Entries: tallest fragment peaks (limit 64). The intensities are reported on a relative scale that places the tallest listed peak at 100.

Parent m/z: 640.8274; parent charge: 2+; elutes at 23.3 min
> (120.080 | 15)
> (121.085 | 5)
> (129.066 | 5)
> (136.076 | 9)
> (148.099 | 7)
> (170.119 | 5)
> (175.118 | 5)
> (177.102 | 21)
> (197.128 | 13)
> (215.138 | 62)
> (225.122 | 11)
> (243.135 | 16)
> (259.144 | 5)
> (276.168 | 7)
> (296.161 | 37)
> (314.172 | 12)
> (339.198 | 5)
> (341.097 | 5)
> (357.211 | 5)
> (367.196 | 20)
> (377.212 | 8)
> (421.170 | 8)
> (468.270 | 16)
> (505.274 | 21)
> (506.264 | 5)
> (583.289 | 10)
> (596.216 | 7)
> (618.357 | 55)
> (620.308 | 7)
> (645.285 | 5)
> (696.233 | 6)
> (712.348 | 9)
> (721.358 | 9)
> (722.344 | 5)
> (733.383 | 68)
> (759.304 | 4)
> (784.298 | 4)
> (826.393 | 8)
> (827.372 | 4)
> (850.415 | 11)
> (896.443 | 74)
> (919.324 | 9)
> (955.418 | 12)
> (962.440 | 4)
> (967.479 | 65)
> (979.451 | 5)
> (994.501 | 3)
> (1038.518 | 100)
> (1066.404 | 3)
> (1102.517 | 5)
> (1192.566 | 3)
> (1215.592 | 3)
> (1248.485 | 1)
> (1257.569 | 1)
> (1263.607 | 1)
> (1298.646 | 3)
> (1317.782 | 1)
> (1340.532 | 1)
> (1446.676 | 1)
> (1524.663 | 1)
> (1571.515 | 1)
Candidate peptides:
#1 EIAAYDIQTTR | 99%
Chemical formula: C55H89N15O20 | Calculated mass: 1279.6408 Da | Error: -0.5 ppm | Bonds covered: 9 of 10 | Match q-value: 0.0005 | Measured neutral mass: 1279.640 Da
Labelled peaks: 136.076 is Y immonium; 175.118 is y1; 215.138 is a2; 225.122 is b2-H2O; 243.135 is b2; 259.144 is y2-NH3; 276.168 is y2; 296.161 is b3-H2O; 314.172 is b3; 367.196 is y6++; 377.212 is y3; 421.170 is internal AAYD; 505.274 is y4; 618.357 is y5; 645.285 is b6-H2O; 733.383 is y6; 896.443 is y7; 967.479 is y8; 1038.518 is y9

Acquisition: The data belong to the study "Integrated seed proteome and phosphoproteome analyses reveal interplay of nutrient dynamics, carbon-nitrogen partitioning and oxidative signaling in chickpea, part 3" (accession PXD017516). The sample was taken from Cicer arietinum. Phenol extraction with methanolic ammonium acetate precipitation, TFE-based in-solution trypsin digestion, TiO2 phosphopeptide enrichment; LC-MS/MS on TripleTOF 6600. Sample details: material: seed; extract: TiO2 phosphopeptide enrichment. The proteins underwent trypsin digestion. Run on TripleTOF 6600.